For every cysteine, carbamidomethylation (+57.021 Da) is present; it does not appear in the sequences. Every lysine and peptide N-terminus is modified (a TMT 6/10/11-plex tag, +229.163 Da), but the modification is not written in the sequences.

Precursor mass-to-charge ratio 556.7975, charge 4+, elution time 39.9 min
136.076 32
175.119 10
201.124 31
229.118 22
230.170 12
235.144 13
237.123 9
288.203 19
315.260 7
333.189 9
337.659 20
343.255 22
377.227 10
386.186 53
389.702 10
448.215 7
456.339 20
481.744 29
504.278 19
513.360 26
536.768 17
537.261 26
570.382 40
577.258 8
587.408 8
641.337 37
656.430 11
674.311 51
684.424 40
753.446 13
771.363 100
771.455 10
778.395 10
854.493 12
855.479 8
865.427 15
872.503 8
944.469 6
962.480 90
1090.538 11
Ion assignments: 175.119 -> y1, 288.203 -> y2, 504.278 -> y4, 641.337 -> y5, 778.395 -> y6, 389.702 -> y6++, 865.427 -> y7, 962.480 -> y8, 481.744 -> y8++, 1090.538 -> y9, 343.255 -> b1, 456.339 -> b2, 513.360 -> b3, 570.382 -> b4, 684.424 -> b5, 771.455 -> b6, 872.503 -> b7, 944.469 -> y8-H2O, 536.768 -> y9-H2O++, 537.261 -> y9-NH3++, 753.446 -> b6-H2O, 854.493 -> b7-H2O, 855.479 -> b7-NH3, 315.260 -> a1, 656.430 -> a5, 136.076 -> imm. Y, 230.170 -> cleaved tag
Proposed sequence: LLGGNSTYVQPSHHSEIR 99%
PTMs: only the fixed ones | Elemental formula: C94[13C]4H155N28[15N]O30 | Calculated monoisotopic mass: 2223.1599 Da | Share of listed intensity explained: 62% | Precursor neutral mass: 2223.161 Da | Residues whose order the peaks leave open: Y8-V9, S15-E16

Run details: The sample under study is from Mus musculus. The sample: run type: fraction series; material: liver; genotype: Hlcs floxed; time: 24 h fasted; tmt mix: eGFP-injected control and iCre-injected Hlcs liver knockout; fraction: 5. Protease: trypsin. Tandem mass spectra were obtained on Orbitrap Fusion Lumos by means of HCD fragmentation.